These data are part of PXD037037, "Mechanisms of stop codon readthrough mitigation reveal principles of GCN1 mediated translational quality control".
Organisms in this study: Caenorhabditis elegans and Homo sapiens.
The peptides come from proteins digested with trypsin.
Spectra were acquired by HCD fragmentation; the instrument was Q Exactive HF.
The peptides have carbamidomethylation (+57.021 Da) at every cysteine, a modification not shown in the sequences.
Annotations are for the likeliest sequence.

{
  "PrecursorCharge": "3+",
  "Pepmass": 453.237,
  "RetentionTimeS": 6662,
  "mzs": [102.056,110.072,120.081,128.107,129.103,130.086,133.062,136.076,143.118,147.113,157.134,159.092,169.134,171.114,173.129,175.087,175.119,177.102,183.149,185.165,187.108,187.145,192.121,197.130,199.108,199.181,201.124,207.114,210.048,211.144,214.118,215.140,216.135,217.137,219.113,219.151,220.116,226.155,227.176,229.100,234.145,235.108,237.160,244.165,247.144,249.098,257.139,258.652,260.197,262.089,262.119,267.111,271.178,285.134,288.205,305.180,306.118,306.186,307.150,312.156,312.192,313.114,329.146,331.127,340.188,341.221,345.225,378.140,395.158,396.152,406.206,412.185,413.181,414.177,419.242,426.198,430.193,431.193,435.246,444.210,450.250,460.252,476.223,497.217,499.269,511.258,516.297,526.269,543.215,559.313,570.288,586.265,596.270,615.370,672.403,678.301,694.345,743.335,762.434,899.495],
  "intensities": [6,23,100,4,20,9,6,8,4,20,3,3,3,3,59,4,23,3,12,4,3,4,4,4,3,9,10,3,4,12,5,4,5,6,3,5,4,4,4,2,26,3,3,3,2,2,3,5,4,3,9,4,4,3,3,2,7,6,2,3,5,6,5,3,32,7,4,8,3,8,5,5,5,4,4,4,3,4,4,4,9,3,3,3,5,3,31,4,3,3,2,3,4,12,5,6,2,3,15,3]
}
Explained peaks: 175.119 is y1 +R; 288.205 is y2 +L; 419.242 is y3 +M; 516.297 is y4 +P; 258.652 is y4^2; 615.370 is y5 +V; 762.434 is y6 +F; 899.495 is y7 +H; 450.250 is y7^2; 201.124 is b2 +SL; 596.270 is b5 +EEH; 743.335 is b6 +F; 271.178 is y2-17; 499.269 is y4-17; 570.288 is y9-18^2; 312.156 is b3-18; 173.129 is a2; 169.134 is int. VP-28; 197.130 is int. VP; 219.151 is int. FV-28; 229.100 is int. PM; 247.144 is int. FV; 249.098 is int. EH-18; 257.139 is int. HF-28; 267.111 is int. EH; 285.134 is int. HF; 378.140 is int. EEH-18; 396.152 is int. EEH; 414.177 is int. EHF; 102.056 is imm. E; 110.072 is imm. H; 120.081 is imm. F
Likeliest peptide: SLEEHFVPMLR
Posterior probability: 0.99
Modifications: none
Elemental formula: C61H96N16O17S
Monoisotopic mass: 1356.6860 Da
Bond coverage: 8 of 10
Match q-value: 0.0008
Protein's organism: Caenorhabditis elegans
Precursor neutral mass: 1356.689 Da
Specificity: one end was not made by the enzyme